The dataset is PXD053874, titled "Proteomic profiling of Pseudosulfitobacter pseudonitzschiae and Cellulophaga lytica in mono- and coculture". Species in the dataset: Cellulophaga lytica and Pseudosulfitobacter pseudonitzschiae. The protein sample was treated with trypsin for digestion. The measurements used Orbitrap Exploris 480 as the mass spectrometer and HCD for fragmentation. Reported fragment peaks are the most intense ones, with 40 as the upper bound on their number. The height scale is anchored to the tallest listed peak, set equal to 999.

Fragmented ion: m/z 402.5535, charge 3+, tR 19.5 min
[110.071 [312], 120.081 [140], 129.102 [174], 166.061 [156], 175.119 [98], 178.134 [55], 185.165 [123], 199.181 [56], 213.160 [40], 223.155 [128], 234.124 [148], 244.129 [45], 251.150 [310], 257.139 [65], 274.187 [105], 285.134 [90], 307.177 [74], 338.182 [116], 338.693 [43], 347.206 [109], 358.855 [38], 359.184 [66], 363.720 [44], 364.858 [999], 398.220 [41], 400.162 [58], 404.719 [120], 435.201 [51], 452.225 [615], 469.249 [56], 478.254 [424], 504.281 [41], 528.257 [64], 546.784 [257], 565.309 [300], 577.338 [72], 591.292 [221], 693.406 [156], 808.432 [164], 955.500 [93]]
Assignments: 175.119 = y1, 338.182 = y2, 452.225 = y3, 565.309 = y4, 693.406 = y5, 347.206 = y5^2, 808.432 = y6, 404.719 = y6^2, 955.500 = y7, 478.254 = y7^2, 546.784 = y8^2, 364.858 = y8^3, 251.150 = b2, 398.220 = b3, 435.201 = y3-NH3, 338.693 = y5-NH3^2, 469.249 = y7-H2O^2, 223.155 = a2, 244.129 = DK internal, 257.139 = HF-CO internal, 285.134 = HF internal, 400.162 = HFD internal, 504.281 = FDKI internal, 528.257 = HFDK internal, 110.071 = imm. H, 120.081 = imm. F
Interpretation: LHFDKINYR
Confidence in the match: very high, 99%
Mods: none | Elemental formula: C56H84N16O14 | Monoisotopic mass: 1204.6353 Da | Error: +2.8 ppm | Matched intensity: 78% | Bond coverage: 8 of 8 | Protein: Phosphoribosylamine--glycine ligase (purD, F0RHE9) | Position in protein: 408-416 | Observed mass: 1204.639 Da | Residues whose order the peaks leave open: none